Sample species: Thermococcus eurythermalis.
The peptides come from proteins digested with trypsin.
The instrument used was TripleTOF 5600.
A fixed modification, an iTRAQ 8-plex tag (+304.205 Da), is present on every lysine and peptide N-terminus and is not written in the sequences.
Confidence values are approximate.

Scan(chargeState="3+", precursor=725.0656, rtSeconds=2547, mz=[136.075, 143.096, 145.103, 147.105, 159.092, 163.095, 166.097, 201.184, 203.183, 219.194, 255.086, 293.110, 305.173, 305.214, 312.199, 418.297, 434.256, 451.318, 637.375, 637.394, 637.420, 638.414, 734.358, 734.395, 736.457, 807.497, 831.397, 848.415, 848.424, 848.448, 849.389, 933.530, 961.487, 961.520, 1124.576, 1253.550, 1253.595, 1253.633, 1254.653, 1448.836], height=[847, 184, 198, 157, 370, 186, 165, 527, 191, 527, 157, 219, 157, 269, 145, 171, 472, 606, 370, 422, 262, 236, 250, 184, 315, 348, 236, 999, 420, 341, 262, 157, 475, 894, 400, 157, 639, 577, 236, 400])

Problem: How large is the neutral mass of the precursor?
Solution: 2172.175 Da; that is (m/z − 1.00728) times 3.

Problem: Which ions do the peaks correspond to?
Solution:
- y_1, 451.318
- y_2, 637.394
- y_3, 736.457
- y_4, 807.497
- b_1, 434.256
- b_4, 848.424
- b_5, 961.520
- b_6, 1124.576
- b_7, 1253.595
- b_4-NH3, 831.397
- immonium Y, 136.075
- immonium W, 159.092
- tag ion, 305.214

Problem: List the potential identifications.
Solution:
1. EWNNLYEIAVWK (firm)

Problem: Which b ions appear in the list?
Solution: b1, b4, b5, b6 and b7.

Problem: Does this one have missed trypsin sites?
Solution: No missed sites.